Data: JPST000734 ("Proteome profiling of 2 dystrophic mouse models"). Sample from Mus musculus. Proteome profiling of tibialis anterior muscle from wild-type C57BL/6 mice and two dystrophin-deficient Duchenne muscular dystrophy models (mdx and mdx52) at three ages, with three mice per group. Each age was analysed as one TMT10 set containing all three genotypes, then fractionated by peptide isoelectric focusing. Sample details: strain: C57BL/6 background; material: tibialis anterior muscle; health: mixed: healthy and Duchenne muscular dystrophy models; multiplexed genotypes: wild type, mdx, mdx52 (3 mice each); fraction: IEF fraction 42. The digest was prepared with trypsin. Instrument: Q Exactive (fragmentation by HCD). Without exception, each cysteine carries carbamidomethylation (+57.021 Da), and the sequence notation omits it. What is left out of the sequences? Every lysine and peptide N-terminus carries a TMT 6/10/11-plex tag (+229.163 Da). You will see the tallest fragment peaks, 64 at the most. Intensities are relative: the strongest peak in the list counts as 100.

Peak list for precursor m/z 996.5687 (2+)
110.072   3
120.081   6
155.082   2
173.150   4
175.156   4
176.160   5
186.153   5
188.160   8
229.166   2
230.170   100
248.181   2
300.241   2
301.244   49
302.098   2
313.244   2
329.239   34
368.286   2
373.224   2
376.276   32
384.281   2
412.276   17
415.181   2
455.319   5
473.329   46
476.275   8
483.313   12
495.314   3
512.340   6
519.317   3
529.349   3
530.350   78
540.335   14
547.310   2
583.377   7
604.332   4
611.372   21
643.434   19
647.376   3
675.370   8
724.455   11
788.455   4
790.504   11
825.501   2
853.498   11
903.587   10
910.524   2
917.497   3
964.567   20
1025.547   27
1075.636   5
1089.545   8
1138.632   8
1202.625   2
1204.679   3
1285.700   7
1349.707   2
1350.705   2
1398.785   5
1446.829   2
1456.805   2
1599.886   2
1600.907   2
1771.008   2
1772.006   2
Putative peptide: VM[Oxidation]AGALEGDLFIGPK
Certainty: 50%
Alternative assignments: VM[Oxidation]AGALEGDIFIGPK (50%)
These differ only by I and L, which have the same mass.
Peak identities (top candidate): [(376.28, "y1"), (473.33, "y2"), (530.35, "y3"), (643.43, "y4"), (790.50, "y5"), (903.59, "y6"), (1075.64, "y8"), (1204.68, "y9"), (329.24, "b1"), (476.28, "b2"), (547.31, "b3"), (604.33, "b4"), (675.37, "b5"), (788.46, "b6"), (917.50, "b7"), (1089.55, "b9"), (1202.63, "b10"), (1349.71, "b11"), (455.32, "y2-H2O"), (512.34, "y3-H2O"), (1599.89, "y14-CH4SO"), (412.28, "b2-CH4SO"), (483.31, "b3-CH4SO"), (540.34, "b4-CH4SO"), (611.37, "b5-CH4SO"), (724.46, "b6-CH4SO"), (853.50, "b7-CH4SO"), (910.52, "b8-CH4SO"), (1025.55, "b9-CH4SO"), (1138.63, "b10-CH4SO"), (1285.70, "b11-CH4SO"), (1398.79, "b12-CH4SO"), (301.24, "a1"), (519.32, "a3"), (647.38, "a5"), (964.57, "precursor-CH4SO++"), (155.08, "int GP"), (302.10, "int EGD"), (415.18, "int LEGD"), (120.08, "immonium F"), (230.17, "whole tag"), (1350.71, "b11 iso1")]